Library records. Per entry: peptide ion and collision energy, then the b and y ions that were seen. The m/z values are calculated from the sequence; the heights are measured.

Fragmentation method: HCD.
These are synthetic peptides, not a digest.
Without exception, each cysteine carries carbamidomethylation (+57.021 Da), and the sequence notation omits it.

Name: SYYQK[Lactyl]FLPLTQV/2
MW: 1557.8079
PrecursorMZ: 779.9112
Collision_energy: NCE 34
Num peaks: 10
246.145 39 y2
251.103 32 b2
347.193 42 y3
414.166 20 b3
542.225 11 b4
557.329 100 y5
670.413 22 y6
742.341 46 b5
889.409 34 b6
1002.493 20 b7

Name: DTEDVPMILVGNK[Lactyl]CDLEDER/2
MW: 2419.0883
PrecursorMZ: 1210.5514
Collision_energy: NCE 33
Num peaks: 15
175.119 29 y1
217.082 45 b2
304.162 96 y2
346.124 26 b3
419.188 14 y3
461.151 100 b4
548.231 14 y4
560.220 24 b5
657.273 5 b6
661.315 39 y5
776.342 10 y6
788.313 4 b7
901.397 7 b8
1014.481 9 b9
1307.553 18 y10

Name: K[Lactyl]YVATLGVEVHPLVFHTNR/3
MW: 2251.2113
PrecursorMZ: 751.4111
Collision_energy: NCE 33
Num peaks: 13
175.119 50 y1
364.187 29 b2
463.255 28 b3
527.268 13 y4
560.804 7 y9(2+)
674.337 19 y5
773.405 13 y6
859.970 17 y15(2+)
895.489 18 y16(2+)
945.023 23 y17(2+)
983.542 100 y8
1120.601 39 y9
1348.712 14 y11